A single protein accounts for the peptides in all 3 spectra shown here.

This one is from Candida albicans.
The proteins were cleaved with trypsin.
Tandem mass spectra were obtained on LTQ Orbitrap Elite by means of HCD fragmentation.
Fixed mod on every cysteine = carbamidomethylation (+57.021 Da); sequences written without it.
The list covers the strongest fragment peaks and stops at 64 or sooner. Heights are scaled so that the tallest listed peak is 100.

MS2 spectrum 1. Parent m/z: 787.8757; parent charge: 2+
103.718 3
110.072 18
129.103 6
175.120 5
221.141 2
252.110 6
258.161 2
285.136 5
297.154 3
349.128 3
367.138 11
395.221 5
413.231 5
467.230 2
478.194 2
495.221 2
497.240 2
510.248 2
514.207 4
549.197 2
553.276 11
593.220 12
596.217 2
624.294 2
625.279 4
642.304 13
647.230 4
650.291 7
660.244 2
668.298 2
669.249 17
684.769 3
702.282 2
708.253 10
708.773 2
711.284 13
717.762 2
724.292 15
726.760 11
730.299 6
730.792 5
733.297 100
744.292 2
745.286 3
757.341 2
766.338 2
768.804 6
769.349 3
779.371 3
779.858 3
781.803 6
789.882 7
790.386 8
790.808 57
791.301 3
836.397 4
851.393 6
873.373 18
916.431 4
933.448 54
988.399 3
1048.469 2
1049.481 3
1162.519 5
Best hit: KFHNDPPADYTNR (confidence 99%)
Fragment ions:
| m/z | ion |
|---|---|
| 110.07 | H immonium |
| 175.12 | y1 |
| 258.16 | b2-H2O |
| 367.14 | int HND |
| 395.22 | b3-H2O |
| 413.23 | b3 |
| 467.23 | y8++ |
| 510.25 | b4-NH3 |
| 514.21 | int FHND |
| 553.28 | y4 |
| 624.29 | b5-H2O |
| 625.28 | b5-NH3 |
| 642.30 | b5 |
| 650.29 | y11++ |
| 668.30 | y5 |
| 779.37 | precursor-NH3++ |
| 836.40 | b7 |
| 916.43 | y8-NH3 |
| 933.45 | y8 |
| 1048.47 | y9 |
| 1049.48 | y9 13C |
| 1162.52 | y10 |

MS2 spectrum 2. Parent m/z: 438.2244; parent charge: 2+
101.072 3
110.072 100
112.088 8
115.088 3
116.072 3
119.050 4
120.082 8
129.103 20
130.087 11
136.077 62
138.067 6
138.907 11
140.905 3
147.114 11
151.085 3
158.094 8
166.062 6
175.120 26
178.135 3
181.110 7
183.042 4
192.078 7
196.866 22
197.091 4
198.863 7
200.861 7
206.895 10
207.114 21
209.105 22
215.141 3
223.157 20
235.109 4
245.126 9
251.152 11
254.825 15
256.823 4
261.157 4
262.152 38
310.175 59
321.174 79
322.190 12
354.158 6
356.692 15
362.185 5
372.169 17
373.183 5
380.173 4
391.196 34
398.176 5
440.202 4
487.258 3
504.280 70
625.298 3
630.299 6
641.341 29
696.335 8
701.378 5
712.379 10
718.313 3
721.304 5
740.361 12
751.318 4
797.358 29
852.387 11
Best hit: YAHIESR (confidence 99%)
Fragment ions:
| m/z | ion |
|---|---|
| 110.07 | H immonium |
| 112.09 | R-NH3 immonium |
| 136.08 | Y immonium |
| 158.09 | y1-NH3 |
| 175.12 | y1 |
| 181.11 | int AH-CO |
| 207.11 | a2 |
| 209.11 | int AH |
| 223.16 | int HI-CO |
| 235.11 | b2 |
| 245.13 | y2-NH3 |
| 251.15 | int HI |
| 262.15 | y2 |
| 321.17 | y5++ |
| 322.19 | int AHI |
| 354.16 | b3-H2O |
| 356.69 | y6++ |
| 372.17 | b3 |
| 373.18 | y3-H2O |
| 391.20 | y3 |
| 487.26 | y4-NH3 |
| 504.28 | y4 |
| 641.34 | y5 |
| 712.38 | y6 |

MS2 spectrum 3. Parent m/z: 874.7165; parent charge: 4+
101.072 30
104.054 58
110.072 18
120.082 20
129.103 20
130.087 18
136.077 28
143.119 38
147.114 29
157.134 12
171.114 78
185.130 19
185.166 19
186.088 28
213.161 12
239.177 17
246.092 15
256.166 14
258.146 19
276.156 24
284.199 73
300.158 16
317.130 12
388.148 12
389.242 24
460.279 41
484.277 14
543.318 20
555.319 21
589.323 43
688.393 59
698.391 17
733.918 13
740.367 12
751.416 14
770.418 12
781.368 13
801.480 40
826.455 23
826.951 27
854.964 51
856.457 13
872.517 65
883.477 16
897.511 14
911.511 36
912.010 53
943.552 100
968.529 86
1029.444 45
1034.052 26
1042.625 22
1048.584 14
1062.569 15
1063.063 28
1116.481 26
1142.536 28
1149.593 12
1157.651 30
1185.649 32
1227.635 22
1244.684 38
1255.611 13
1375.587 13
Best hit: VALVGDAAHTIHPLAGQGLNMGQSDVAALVEALEK (confidence 99%)
Fragment ions:
| m/z | ion |
|---|---|
| 101.07 | Q immonium |
| 104.05 | M immonium |
| 110.07 | H immonium |
| 129.10 | y1-H2O |
| 130.09 | y1-NH3 |
| 143.12 | a2 |
| 147.11 | y1 |
| 157.13 | int AL-CO |
| 171.11 | b2 |
| 185.13 | int AL |
| 185.17 | int LV-CO |
| 186.09 | int GQ |
| 213.16 | int LV |
| 246.09 | int NM |
| 256.17 | int AAL |
| 258.15 | y2-H2O |
| 276.16 | y2 |
| 284.20 | b3 |
| 300.16 | int VEA |
| 317.13 | int MGQ |
| 388.15 | int GQSD |
| 389.24 | y3 |
| 460.28 | y4 |
| 555.32 | b6 |
| 589.32 | y5 |
| 688.39 | y6 |
| 698.39 | b14++ |
| 733.92 | b15++ |
| 801.48 | y7 |
| 826.46 | b17++ |
| 826.95 | b17++ 13C |
| 854.96 | b18++ |
| 872.52 | y8 |
| 911.51 | b19++ |
| 912.01 | b19++ 13C |
| 943.55 | y9 |
| 968.53 | b20++ |
| 1034.05 | b21++ |
| 1042.63 | y10 |
| 1048.58 | b11 |
| 1062.57 | b22++ |
| 1063.06 | b22++ 13C |
| 1157.65 | y11 |
| 1185.65 | b12 |
| 1227.64 | b25++ |
| 1244.68 | y12 |

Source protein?
Ubiquinone biosynthesis monooxygenase COQ6, mitochondrial (COQ6, Q5AHZ4).

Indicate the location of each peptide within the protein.
KFHNDPPADYTNR (58-70), YAHIESR (219-225), VALVGDAAHTIHPLAGQGLNMGQSDVAALVEALEK (372-406).

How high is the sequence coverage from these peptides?
The covered part amounts to 55 of 480 residues (11%).